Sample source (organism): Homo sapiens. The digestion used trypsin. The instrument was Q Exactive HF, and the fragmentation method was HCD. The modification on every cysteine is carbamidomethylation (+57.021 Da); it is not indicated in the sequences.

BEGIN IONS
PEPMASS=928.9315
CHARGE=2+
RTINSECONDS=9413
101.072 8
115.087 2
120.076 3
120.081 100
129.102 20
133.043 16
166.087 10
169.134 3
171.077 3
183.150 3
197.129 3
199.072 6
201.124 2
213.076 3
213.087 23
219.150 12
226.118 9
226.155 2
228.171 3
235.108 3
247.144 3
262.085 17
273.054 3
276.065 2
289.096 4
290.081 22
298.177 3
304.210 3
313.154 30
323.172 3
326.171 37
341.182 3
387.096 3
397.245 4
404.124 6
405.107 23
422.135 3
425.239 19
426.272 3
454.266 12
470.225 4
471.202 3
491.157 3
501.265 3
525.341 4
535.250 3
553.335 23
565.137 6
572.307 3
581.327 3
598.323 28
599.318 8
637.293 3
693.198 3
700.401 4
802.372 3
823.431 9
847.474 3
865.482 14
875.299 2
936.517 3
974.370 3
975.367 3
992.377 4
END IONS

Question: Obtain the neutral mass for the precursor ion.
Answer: The value is 1855.848 Da, the product of (m/z − 1.00728) and 2.

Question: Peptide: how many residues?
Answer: Peptide length = 15 residues.

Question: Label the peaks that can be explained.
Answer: y1 (166.087), y2 (313.154), y7 (865.482), b2 (290.081), b3 (405.107), b4 (565.137), b5 (693.198), b8 (992.377), y7-H2O (847.474), b3-H2O (387.096), b7-H2O (875.299), b8-H2O (974.370), a1 (133.043), a2 (262.085), internal SL (201.124), internal PD (213.087), internal VF-CO (219.150), internal KP (226.155), internal VK (228.171), internal VF (247.144), internal DC (276.065), internal CQ (289.096), internal PDI (326.171), internal KPD (341.182), internal DCQ (404.124), internal PDIV (425.239), internal KPDI (454.266), internal DCQS (491.157), internal PDIVF (572.307), Imm-Q (101.072), Imm-F (120.081), b8-H2O 13C (975.367)

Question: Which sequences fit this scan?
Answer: CEDCQSLVKPDIVFF (prob. 99%)

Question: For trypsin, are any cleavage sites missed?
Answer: None.